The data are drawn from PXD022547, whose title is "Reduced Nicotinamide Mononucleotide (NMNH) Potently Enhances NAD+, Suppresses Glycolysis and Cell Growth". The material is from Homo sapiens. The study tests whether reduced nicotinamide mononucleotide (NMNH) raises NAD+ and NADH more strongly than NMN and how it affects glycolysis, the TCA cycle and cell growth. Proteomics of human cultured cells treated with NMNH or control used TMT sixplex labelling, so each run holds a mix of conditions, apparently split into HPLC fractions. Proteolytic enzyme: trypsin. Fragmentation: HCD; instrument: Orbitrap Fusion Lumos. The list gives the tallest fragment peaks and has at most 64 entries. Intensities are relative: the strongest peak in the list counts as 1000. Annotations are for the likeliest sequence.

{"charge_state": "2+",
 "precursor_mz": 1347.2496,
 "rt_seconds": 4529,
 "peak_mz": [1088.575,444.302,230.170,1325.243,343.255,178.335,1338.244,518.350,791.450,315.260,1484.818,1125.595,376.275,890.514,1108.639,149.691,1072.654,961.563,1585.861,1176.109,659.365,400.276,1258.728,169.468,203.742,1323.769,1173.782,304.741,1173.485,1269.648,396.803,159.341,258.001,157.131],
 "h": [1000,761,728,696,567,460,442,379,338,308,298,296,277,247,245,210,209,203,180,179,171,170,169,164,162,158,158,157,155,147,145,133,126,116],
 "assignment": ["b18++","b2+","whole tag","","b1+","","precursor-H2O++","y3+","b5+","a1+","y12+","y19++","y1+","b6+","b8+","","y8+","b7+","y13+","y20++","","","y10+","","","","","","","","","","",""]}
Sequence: [+229.1629]-ITPSYVAFTPEGERLIGDAAK[+229.1629] (prob. 0.99)
Mods: a TMT 6/10/11-plex tag on the N-terminus and a TMT 6/10/11-plex tag on K21
Error: +0.2 ppm
Intensity explained: 67%
Backbone bonds with an ion: 11 of 20
Species: Homo sapiens
Observed mass: 2692.485 Da
Order not fixed by the main ion series: P3-Y5, P10-E11, G12-E13, R14-D18